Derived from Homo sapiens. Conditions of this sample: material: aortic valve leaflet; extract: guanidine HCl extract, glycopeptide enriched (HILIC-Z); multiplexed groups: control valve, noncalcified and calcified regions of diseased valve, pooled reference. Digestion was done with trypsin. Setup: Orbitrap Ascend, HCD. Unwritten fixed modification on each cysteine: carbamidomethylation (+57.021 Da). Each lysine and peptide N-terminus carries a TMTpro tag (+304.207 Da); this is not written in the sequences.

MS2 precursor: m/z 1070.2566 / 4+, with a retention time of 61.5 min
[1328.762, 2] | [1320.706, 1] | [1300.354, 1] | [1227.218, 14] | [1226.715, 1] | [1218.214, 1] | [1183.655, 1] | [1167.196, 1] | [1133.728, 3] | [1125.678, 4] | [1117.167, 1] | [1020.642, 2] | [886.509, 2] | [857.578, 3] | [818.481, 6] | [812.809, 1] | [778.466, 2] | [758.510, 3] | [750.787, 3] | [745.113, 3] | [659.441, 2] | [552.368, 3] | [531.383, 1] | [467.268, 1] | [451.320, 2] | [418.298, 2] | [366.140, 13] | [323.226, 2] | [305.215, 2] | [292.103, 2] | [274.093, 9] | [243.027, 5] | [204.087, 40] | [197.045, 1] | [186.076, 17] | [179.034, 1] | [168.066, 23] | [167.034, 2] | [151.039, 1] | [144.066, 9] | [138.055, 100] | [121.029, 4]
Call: LLQVVYLHSNNITK with an N-glycan of about 2027 Da, composition not settled, taking the precursor as the M+1 isotope peak
Conf.: fairly high
Observed mass: 4276.997 Da
Matched peaks: 451.320 [y1], 552.368 [y2], 418.298 [b1], 531.383 [b2], 659.441 [b3], 758.510 [b4], 857.578 [b5], 1020.642 [b6], 1133.728 [b7], 138.055 [HexNAc fragment], 144.066 [HexNAc fragment], 168.066 [HexNAc-2H2O], 186.076 [HexNAc-H2O], 204.087 [HexNAc], 366.140 [HexHexNAc], 750.787 [Y0+++], 818.481 [Y1+++], 1125.678 [Y0++], 1227.218 [Y1++], 1328.762 [Y2++], 305.215 [intact tag]